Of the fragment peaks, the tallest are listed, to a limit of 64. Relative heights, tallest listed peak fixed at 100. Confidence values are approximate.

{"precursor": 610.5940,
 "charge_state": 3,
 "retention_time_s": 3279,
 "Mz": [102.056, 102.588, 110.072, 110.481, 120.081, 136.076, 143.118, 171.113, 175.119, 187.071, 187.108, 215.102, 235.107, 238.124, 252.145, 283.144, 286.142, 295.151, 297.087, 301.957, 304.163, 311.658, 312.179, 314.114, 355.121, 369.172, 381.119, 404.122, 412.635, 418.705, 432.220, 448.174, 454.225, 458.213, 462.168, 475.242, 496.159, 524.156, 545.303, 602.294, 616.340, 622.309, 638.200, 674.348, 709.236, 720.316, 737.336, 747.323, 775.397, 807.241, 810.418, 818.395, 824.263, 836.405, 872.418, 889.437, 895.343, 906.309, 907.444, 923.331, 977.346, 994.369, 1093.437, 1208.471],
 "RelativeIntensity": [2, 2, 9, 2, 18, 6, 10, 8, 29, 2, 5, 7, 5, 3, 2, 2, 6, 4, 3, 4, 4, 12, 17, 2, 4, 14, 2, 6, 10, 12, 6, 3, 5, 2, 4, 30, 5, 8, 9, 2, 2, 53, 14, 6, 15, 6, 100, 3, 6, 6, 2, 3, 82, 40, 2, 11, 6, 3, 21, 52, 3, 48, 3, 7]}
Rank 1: C[Pyro-carbamidomethyl]ENHNADVAVDFYHR
Chance of being right: 70%
Neutral mass: 1828.760 Da
Peak labels: 175.119 = y1+, 312.179 = y2+, 475.242 = y3+, 238.124 = y3++, 622.309 = y4+, 311.658 = y4++, 737.336 = y5+, 369.172 = y5++, 836.405 = y6+, 418.705 = y6++, 907.444 = y7+, 454.225 = y7++, 524.156 = b4+, 638.200 = b5+, 709.236 = b6+, 355.121 = b6++, 824.263 = b7+, 412.635 = b7++, 923.331 = b8+, 462.168 = b8++, 994.369 = b9+, 1093.437 = b10+, 1208.471 = b11+, 295.151 = y2-NH3+, 458.213 = y3-NH3+, 720.316 = y5-NH3+, 818.395 = y6-H2O+, 889.437 = y7-H2O+, 807.241 = b7-NH3+, 404.122 = b7-NH3++, 906.309 = b8-NH3+, 977.346 = b9-NH3+, 496.159 = a4+, 895.343 = a8+, 143.118 = int(VA-CO), 171.113 = int(VA), 187.071 = int(AD), 187.108 = int(DV-CO), 215.102 = int(DV), 286.142 = int(ADV), 102.056 = imm. E, 110.072 = imm. H, 120.081 = imm. F, 136.076 = imm. Y

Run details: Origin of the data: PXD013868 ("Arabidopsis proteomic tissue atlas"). The sample derives from Arabidopsis thaliana. Experimental condition: strain: Columbia-0; genotype: wild type. The sample was digested using trypsin. The spectra come from Q Exactive HF, and fragmentation was by HCD.